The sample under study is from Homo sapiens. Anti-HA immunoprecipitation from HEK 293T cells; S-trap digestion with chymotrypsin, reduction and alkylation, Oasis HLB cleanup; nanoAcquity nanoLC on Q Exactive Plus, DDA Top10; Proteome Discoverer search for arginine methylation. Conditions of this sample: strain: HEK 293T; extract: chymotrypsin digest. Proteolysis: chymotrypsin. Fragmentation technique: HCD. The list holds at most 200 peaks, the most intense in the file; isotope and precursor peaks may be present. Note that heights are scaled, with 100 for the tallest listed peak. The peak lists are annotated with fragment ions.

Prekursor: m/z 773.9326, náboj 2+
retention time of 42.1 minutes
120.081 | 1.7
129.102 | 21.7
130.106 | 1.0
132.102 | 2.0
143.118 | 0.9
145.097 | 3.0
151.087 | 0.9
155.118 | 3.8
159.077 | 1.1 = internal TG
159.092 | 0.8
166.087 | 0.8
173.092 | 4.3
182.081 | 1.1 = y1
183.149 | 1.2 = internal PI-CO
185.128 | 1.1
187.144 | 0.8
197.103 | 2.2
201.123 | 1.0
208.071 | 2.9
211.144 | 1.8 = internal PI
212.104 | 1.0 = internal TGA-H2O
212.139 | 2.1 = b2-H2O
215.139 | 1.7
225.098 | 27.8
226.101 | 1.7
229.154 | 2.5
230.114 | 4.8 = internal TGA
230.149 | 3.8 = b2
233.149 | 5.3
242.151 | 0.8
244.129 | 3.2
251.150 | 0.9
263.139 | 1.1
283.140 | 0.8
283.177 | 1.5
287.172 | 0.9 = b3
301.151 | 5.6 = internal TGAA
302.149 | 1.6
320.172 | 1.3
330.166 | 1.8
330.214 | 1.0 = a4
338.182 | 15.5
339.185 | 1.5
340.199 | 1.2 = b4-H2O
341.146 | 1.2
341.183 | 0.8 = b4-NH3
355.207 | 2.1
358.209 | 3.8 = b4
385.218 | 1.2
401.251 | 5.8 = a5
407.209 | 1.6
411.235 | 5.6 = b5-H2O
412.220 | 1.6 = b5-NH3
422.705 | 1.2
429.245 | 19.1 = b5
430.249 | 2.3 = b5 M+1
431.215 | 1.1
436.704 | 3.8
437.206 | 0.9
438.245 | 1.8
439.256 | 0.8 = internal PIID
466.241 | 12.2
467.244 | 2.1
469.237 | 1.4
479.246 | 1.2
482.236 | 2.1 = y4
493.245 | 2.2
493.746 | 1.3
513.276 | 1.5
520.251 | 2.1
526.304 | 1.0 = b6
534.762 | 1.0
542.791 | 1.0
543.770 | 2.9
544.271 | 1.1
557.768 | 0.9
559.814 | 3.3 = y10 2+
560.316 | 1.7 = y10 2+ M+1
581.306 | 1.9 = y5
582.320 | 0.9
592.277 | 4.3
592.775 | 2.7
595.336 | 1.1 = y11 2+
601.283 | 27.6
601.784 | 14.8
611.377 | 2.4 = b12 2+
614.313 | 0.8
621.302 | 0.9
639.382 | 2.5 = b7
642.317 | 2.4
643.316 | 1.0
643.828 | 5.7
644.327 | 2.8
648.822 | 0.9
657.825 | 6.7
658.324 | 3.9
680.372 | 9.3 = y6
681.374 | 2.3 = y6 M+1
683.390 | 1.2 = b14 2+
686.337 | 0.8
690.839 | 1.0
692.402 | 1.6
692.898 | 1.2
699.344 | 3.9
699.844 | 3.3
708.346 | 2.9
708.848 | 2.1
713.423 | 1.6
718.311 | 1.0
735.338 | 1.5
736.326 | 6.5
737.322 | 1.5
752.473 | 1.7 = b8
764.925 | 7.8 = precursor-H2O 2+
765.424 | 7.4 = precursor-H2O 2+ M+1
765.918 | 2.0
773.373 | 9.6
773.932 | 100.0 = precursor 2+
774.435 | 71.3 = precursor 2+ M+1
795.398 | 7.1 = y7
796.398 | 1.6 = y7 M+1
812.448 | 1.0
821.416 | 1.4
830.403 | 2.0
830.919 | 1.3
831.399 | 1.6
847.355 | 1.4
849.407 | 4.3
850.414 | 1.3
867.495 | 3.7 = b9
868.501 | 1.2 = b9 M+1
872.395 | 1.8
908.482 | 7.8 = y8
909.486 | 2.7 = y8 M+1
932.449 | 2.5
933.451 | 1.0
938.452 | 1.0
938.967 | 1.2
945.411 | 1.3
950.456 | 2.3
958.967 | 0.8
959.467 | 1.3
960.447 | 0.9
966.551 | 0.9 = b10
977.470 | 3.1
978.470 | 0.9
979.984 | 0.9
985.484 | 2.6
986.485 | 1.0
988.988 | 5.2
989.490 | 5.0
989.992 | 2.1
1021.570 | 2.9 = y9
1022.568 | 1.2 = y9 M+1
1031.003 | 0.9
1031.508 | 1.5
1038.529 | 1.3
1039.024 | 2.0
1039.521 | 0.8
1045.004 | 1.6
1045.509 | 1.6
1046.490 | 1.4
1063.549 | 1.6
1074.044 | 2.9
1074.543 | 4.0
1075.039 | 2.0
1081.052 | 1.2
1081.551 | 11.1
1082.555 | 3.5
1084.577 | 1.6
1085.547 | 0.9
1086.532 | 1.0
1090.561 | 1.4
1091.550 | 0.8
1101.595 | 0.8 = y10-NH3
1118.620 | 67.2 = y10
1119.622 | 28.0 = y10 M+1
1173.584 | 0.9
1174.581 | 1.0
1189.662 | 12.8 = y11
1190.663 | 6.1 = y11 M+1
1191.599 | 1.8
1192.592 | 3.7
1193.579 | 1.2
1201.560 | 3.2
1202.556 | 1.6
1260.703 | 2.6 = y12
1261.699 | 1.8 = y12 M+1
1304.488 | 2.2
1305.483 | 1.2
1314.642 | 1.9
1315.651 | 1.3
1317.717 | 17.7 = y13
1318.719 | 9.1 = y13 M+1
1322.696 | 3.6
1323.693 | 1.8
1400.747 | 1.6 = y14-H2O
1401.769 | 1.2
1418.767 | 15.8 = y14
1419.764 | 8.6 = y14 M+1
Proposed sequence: KTGAAPIIDVVRSGY
Reliability: 0.99
Precursor error: -0.5 ppm
Intensity explained: 55%
Bond coverage: 13 of 14
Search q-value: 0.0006
Protein: Large ribosomal subunit protein uL15 (RPL27A, P46776)
Location: 94-108
Neutral mass: 1545.851 Da